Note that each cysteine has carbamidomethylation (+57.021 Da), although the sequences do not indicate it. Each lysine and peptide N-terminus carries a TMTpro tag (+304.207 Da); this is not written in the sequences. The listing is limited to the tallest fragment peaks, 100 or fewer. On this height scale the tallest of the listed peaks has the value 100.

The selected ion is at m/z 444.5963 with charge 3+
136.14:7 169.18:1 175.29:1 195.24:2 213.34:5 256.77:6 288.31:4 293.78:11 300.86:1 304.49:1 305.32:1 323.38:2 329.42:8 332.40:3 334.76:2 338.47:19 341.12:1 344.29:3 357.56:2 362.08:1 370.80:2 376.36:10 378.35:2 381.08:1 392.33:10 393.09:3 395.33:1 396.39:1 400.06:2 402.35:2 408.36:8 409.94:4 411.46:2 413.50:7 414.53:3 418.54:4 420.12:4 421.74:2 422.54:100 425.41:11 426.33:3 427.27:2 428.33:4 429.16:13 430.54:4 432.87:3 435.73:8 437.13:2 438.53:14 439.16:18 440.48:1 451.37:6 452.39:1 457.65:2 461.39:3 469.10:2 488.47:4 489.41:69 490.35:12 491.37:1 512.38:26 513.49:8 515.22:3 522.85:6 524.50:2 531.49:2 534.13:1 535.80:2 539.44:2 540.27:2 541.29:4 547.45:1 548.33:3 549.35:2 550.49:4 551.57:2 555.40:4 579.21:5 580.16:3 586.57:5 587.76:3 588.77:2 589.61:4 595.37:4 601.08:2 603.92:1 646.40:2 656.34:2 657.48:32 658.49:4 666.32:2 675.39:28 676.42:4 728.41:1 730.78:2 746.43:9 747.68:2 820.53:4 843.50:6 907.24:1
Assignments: 288.31 -> y2, 425.41 -> y3, 512.38 -> y4, 256.77 -> y4 2+, 675.39 -> y5, 338.47 -> y5 2+, 746.43 -> y6, 843.50 -> y7, 422.54 -> y7 2+, 376.36 -> b1, 489.41 -> b2, 586.57 -> b3, 293.78 -> b3 2+, 657.48 -> b4, 820.53 -> b5, 522.85 -> b7 2+, 461.39 -> a2, 329.42 -> b4 2+ or y5-H2O 2+, 136.14 -> Imm-Y, 426.33 -> y3 13C, 490.35 -> b2 13C, 513.49 -> y4 13C, 658.49 -> b4 13C, 676.42 -> y5 13C
Sequences that fit:
- AIPAYSHLR 99%
Theoretical neutral mass: 1330.7682 Da
Intensity explained: 62%
Backbone bonds with an ion: 7 of 8
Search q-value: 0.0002
Organism: Homo sapiens

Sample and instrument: Source organism: Homo sapiens. Recorded for this sample: material: cultured cells; health: pancreatic ductal adenocarcinoma (KRAS mutant); extract: total peptides (global proteome); multiplexed conditions: SCH772984 1 uM vs vehicle (DMSO), 1 h and 24 h; fraction: 8. Protease for the digest: trypsin. For these measurements the instrument was Orbitrap Fusion Lumos and fragmentation was done by CID. Fragment masses are of low resolution, good to about 0.5 m/z.